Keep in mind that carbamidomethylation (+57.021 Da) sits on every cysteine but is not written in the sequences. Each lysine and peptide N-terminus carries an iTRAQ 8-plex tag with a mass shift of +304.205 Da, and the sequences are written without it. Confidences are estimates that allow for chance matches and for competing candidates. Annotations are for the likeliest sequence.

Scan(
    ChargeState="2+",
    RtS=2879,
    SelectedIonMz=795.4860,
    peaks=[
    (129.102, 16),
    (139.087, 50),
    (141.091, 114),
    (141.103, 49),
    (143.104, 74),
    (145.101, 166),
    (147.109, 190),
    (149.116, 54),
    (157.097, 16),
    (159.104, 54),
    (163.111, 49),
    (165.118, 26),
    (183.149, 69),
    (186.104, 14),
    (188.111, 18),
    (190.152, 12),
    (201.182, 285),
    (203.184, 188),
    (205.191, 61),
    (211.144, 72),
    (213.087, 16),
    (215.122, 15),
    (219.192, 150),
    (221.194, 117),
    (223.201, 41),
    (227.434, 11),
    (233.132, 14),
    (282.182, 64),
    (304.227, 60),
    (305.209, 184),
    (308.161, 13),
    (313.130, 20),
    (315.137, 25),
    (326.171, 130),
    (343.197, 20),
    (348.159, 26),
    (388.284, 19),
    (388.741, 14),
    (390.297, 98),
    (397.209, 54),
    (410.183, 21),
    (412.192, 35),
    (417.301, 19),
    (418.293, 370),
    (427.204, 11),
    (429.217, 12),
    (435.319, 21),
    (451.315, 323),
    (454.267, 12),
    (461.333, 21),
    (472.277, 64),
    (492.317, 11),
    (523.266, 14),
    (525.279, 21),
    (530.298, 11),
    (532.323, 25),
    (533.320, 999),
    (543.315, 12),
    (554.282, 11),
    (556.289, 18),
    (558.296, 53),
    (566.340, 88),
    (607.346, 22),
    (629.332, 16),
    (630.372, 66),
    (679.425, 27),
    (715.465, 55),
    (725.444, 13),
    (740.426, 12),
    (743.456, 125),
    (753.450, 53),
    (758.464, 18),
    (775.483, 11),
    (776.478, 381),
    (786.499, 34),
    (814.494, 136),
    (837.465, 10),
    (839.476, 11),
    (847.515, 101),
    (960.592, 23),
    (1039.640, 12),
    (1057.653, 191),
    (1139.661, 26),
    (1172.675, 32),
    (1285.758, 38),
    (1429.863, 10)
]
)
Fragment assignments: y1 +K (451.315); y2 +D (566.340); y3 +L (679.425); y4 +P (776.478); y4 2+ (388.741); y5 +A (847.515); y6 +L (960.592); y7 +P (1057.653); y8 +D (1172.675); b1 +I (418.293); b2 +D (533.320); b3 +P (630.372); b4 +L (743.456); b5 +A (814.494); b8 +PLD (1139.661); y4-H2O (758.464); y7-H2O (1039.640); b4-H2O (725.444); a1 (390.297); a4 (715.465); a5 (786.499); internal-PL-CO (183.149); internal-PL (211.144); internal-DP (213.087); internal-PLA (282.182); internal-DPL (326.171); internal-DPLA (397.209); internal-PLAPL (492.317); intact tag (305.209)
Match: IDPLAPLDK
How sure: secure
Mass error: -4.7 ppm
Share of listed intensity explained: 60%
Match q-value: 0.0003
Measured neutral mass: 1588.957 Da

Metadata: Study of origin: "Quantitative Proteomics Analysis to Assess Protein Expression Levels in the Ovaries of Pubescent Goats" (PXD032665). The sample was obtained from Capra hircus. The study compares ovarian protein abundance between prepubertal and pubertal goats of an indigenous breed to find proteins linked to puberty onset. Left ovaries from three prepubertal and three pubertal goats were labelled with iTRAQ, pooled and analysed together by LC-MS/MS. The digest was prepared with trypsin. The mass spectrometer was Q Exactive HF.